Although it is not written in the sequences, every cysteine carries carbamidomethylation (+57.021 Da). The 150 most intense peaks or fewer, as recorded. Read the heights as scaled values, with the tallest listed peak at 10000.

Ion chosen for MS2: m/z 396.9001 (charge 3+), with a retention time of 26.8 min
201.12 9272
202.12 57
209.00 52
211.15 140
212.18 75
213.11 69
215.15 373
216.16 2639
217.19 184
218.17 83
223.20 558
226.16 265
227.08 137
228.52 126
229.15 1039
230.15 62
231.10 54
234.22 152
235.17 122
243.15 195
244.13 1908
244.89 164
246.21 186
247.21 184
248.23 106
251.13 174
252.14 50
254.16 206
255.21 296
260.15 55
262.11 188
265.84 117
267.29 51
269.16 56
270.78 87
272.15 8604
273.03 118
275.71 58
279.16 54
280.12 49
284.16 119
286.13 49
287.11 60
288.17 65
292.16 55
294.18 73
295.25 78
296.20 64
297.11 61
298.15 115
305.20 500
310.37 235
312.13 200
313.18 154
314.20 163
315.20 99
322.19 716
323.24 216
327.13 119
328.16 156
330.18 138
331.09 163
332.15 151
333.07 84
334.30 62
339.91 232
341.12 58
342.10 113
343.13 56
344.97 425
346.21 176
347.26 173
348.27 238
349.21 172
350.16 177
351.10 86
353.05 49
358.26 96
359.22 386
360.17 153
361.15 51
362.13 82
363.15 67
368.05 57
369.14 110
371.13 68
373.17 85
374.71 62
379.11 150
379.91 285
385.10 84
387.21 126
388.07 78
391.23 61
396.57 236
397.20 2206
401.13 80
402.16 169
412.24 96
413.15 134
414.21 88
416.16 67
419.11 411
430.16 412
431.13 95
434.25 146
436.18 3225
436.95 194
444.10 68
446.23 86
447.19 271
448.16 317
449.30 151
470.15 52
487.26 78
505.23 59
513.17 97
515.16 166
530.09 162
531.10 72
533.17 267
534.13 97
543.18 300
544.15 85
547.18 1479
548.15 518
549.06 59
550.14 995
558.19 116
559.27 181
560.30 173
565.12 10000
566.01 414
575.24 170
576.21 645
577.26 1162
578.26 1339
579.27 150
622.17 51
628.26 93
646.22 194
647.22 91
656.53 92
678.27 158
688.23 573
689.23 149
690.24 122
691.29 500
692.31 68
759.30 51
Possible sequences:
- HPQAVILAPSR (75%)
Observed mass: 1187.678 Da
Fragment matches:
m/z 244.13: y2-H2O
m/z 272.15: y5++
m/z 359.22: y3
m/z 430.16: y4
m/z 431.13: y4 iso1
m/z 533.17: b5
m/z 534.13: b5 iso1
m/z 543.18: y5
m/z 544.15: y5 iso1

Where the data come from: The sample derives from Bacillus subtilis subsp. subtilis NCIB 3610 = ATCC 6051 = DSM 10. Recorded for this sample: strain: NCIB 3610; material: pellicle biofilm cells; time: 28 h. Proteins were proteolysed with trypsin. Fragment ions were generated by HCD. The fragment scans are low resolution (about ±0.5 m/z).